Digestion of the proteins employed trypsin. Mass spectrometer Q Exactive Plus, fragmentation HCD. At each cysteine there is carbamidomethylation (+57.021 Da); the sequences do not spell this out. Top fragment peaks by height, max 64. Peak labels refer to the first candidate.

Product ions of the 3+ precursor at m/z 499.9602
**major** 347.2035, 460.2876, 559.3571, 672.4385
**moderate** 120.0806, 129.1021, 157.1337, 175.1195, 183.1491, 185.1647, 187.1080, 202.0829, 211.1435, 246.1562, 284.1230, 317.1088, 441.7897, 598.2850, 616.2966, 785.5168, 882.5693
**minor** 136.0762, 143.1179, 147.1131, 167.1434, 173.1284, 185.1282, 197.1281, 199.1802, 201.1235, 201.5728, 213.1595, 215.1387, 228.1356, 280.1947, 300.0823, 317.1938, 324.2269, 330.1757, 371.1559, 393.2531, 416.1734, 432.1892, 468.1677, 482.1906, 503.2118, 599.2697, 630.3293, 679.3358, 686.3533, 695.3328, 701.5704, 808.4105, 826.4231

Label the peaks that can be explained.
175.1195 -> y1 +R, 246.1562 -> y2 +A, 347.2035 -> y3 +T, 460.2876 -> y4 +L, 559.3571 -> y5 +V, 672.4385 -> y6 +L, 785.5168 -> y7 +I, 882.5693 -> y8 +P, 441.7897 -> y8^2, 202.0829 -> b2 +SN, 317.1088 -> b3 +D, 416.1734 -> b4 +V, 503.2118 -> b5 +S, 616.2966 -> b6 +L, 826.4231 -> b8 +PI, 330.1757 -> y3-NH3, 300.0823 -> b3-NH3, 598.2850 -> b6-H2O, 599.2697 -> b6-NH3, 695.3328 -> b7-H2O, 808.4105 -> b8-H2O, 173.1284 -> internal-SL-CO, 183.1491 -> internal-LP-CO, 185.1647 -> internal-LV-CO, 187.1080 -> internal-VS, 197.1281 -> internal-LT-H2O, 201.1235 -> internal-SL, 211.1435 -> internal-LP, 213.1595 -> internal-LV, 215.1387 -> internal-LT, 324.2269 -> internal-LPI

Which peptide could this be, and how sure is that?
1) SNDVSLPILVLTAR 0.99

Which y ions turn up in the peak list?
y1, y2, y3, y4, y5, y6, y7 and y8.